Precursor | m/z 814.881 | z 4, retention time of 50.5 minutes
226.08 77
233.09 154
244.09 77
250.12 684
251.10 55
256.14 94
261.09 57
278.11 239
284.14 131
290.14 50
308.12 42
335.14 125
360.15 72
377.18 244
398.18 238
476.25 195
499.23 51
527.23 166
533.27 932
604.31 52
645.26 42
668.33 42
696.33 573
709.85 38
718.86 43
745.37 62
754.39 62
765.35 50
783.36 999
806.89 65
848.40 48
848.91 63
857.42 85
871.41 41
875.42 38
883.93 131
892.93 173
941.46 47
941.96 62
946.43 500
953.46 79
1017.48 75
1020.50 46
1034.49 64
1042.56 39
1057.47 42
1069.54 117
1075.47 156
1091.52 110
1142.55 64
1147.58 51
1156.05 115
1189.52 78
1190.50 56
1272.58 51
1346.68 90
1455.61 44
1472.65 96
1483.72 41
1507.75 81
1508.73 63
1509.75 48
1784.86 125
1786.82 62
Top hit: NYGAGIDDRLTGLHETAPWNEYSYGVSDR (prob. 99%)
Modified residues: none | Molecular formula: C142H206N40O49 | Explained intensity: 86% | Species: Streptomyces peucetius | Precursor neutral mass: 3255.495 Da | Residues whose order the peaks leave open: N1-Y2, A4-L13, D28-R29
Fragment assignments: 290.14 [y2] | 377.18 [y3] | 476.25 [y4] | 533.27 [y5] | 696.33 [y6] | 783.36 [y7] | 946.43 [y8] | 1075.47 [y9] | 1189.52 [y10] | 1472.65 [y12] | 278.11 [b2] | 335.14 [b3] | 1346.68 [b13] | 1483.72 [b14] | 806.89 [b15^2+] | 857.42 [b16^2+] | 1784.86 [b17] | 892.93 [b17^2+] | 941.46 [b18^2+] | 1034.49 [b19^2+] | 1091.52 [b20^2+] | 1156.05 [b21^2+] | 360.15 [y3-NH3] | 765.35 [y7-H2O] | 1057.47 [y9-H2O] | 1455.61 [y12-NH3] | 261.09 [b2-NH3] | 848.40 [b16-H2O^2+] | 848.91 [b16-NH3^2+] | 883.93 [b17-H2O^2+] | 1272.58 [b23-NH3^2+] | 250.12 [a2] | 226.08 [int NE-H2O] | 233.09 [int YS-H2O] | 244.09 [int NE] | 251.10 [int YS] | 256.14 [int PW-CO] | 284.14 [int PW] | 308.12 [int SYG] | 398.18 [int PWN] | 527.23 [int PWNE] | 941.96 [b18^2+ M+1]

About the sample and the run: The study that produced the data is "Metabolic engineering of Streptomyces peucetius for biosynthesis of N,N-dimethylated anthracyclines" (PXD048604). Sampled organism(s): Streptomyces peucetius subsp. caesius. Protein cleavage by trypsin. MS/MS on Q Exactive HF, fragmentation by HCD.